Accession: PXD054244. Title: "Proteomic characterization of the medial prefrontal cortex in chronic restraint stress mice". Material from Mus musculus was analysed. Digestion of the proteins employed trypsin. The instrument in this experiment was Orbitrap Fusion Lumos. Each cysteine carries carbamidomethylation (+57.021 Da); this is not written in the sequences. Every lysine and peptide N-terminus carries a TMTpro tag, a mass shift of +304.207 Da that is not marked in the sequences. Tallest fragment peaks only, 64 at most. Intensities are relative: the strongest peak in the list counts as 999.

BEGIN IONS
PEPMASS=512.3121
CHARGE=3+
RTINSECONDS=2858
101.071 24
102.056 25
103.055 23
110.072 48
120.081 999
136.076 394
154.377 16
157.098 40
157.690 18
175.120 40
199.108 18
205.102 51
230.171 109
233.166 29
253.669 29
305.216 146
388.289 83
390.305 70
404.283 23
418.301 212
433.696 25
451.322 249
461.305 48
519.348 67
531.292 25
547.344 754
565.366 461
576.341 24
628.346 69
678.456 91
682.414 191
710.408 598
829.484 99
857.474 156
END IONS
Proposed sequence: LEYFINK
Probability correct: 0.99
Other contenders: n/a
Modifications: only the fixed ones
Calculated monoisotopic mass: 1533.9052 Da
Backbone bonds with an ion: 6 of 6
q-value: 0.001
From protein: Ryanodine receptor 2 (Ryr2, E9Q401)
Protein positions: 2716-2722
Organism: Mus musculus
Precursor neutral mass: 1533.914 Da
Residues the ladder does not order: none
Marked peaks:
y_1+	451.322
y_2+	565.366
y_3+	678.456
b_1+	418.301
b_2+	547.344
b_3+	710.408
b_4+	857.474
a_1+	390.305
a_2+	519.348
a_3+	682.414
a_4+	829.484
Imm-E	102.056
Imm-F	120.081
Imm-Y	136.076
tag ion	305.216